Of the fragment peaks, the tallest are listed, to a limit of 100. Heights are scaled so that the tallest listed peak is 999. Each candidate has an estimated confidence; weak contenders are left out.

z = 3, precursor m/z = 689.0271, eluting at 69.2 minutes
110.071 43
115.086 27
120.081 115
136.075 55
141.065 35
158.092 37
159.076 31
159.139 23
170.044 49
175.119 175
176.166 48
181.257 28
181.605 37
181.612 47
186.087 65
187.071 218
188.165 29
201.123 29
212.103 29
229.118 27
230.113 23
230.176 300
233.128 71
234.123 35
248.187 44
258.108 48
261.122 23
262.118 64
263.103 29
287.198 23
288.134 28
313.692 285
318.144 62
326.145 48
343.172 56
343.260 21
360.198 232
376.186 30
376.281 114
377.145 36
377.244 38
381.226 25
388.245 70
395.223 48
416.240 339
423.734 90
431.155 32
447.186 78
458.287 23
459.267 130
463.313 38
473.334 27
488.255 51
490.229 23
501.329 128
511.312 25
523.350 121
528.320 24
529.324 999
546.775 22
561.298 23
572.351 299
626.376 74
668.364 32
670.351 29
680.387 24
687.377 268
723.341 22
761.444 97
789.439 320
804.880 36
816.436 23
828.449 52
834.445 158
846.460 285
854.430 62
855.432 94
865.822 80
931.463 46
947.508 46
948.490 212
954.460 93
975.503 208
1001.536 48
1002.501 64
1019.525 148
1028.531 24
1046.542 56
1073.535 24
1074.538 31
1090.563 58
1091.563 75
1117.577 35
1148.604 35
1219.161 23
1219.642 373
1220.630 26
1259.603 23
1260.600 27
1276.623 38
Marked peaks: 175.119 = y1, 360.198 = y3, 459.267 = y4, 572.351 = y5, 687.377 = y6, 834.445 = y7, 948.490 = y8, 1019.525 = y9, 1090.563 = y10, 1276.623 = y12, 416.240 = b2, 529.324 = b3, 626.376 = b4, 789.439 = b5, 846.460 = b6, 975.503 = b7, 1046.542 = b8, 1117.577 = b9, 158.092 = y1-17, 343.172 = y3-17, 670.351 = y6-17, 816.436 = y7-18, 931.463 = y8-17, 1002.501 = y9-17, 1073.535 = y10-17, 1259.603 = y12-17, 511.312 = b3-18, 828.449 = b6-18, 1028.531 = b8-18, 388.245 = a2, 501.329 = a3, 761.444 = a5, 947.508 = a7, 159.076 = int GE-28, 186.087 = int AN, 187.071 = int GE, 201.123 = int DL-28, 229.118 = int DL, 233.128 = int PY-28, 234.123 = int NF-28, 258.108 = int GEA, 261.122 = int PY, 262.118 = int NF, 263.103 = int FD, 318.144 = int PYG, 376.186 = int FDL, 377.145 = int NFD, 447.186 = int PYGE, 490.229 = int NFDL, 120.081 = Imm-F, 136.075 = Imm-Y, 1074.538 = y10-17 isotope, 1091.563 = y10 isotope, 1260.600 = y12-17 isotope
Candidates: {"[TMT6plex]-GELPYGEAANFDLVGQR": "confident, 99%"}
Modifications: a TMT 6/10/11-plex tag on the N-terminus
Chemical formula: C89[13C]4H142N23[15N]O29
Monoisotopic mass: 2064.0479 Da
Precursor error: +5.6 ppm
Explained intensity: 68%
Organism: Escherichia coli
Precursor neutral mass: 2064.059 Da

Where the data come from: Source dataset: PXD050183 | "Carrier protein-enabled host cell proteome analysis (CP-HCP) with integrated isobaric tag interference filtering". The sample material stems from Escherichia coli. The study tests how a high-abundance recombinant protein (BSA) interferes with quantification of E. coli host cell proteins in TMT-multiplexed carrier-proteome experiments. It compares MS2 and MS3 (SPS with real-time search) acquisition methods and introduces an interference detection channel to flag co-isolation and co-fragmentation. Sample details: strain: DH5-alpha; material: cell lysate digest; medium: LB broth. Protein digestion was performed with trypsin. Fragment spectra were generated by HCD and measured on Orbitrap Fusion.